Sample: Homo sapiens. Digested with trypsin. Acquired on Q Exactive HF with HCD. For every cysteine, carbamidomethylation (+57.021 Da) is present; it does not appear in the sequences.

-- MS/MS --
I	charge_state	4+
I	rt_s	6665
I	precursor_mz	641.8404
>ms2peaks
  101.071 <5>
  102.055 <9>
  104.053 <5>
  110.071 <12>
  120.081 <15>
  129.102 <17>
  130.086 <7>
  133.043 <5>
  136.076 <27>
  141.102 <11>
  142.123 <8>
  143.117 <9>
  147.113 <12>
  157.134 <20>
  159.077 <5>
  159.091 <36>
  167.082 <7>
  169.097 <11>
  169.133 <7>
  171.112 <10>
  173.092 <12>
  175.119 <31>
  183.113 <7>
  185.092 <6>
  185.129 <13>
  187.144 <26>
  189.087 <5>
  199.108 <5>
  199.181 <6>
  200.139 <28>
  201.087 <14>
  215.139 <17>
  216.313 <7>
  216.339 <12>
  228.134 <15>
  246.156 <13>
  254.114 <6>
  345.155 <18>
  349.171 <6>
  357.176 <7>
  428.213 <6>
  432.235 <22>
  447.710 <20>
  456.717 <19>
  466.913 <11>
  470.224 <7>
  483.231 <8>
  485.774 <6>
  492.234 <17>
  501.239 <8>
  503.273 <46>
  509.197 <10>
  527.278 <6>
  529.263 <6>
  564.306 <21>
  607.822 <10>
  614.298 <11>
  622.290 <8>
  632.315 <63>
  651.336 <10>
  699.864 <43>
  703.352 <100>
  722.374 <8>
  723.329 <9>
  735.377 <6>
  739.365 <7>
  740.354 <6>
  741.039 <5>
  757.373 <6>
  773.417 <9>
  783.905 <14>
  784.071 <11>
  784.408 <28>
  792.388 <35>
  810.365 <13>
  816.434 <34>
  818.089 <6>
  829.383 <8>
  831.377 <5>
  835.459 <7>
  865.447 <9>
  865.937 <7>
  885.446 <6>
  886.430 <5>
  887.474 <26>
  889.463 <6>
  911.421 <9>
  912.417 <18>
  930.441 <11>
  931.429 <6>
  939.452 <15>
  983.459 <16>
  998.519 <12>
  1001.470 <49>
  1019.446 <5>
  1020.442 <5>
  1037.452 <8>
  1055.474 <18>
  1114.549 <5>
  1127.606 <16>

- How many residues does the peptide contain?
  22 amino acid residues.

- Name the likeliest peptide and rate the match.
  LTIQEHLYPAPSSPEKEQLLDR (almost certain, 99%)

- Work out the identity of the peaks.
  175.119 [y(1)], 773.417 [y(6)], 1127.606 [y(9)], 564.306 [y(9)(2+)], 607.822 [y(10)(2+)], 651.336 [y(11)(2+)], 699.864 [y(12)(2+)], 466.913 [y(12)(3+)], 735.377 [y(13)(2+)], 783.905 [y(14)(2+)], 865.447 [y(15)(2+)], 784.071 [y(20)(3+)], 215.139 [b(2)], 722.374 [b(6)], 835.459 [b(7)], 998.519 [b(8)], 887.474 [b(16)-H2O(2+)], 187.144 [a(2)], 101.071 [Imm-Q], 102.055 [Imm-E], 110.071 [Imm-H], 136.076 [Imm-Y], 784.408 [y(20)(3+) M+1]
Likely co-fragmented peptide: NLEAVETLGSTSTICSDK [z=3] - 147.113 [y(1)], 228.134 [b(2)], 349.171 [y(3)], 357.176 [b(3)], 428.213 [b(4)], 527.278 [b(5)], 622.290 [y(5)], 723.329 [y(6)], 757.373 [b(7)], 810.365 [y(7)]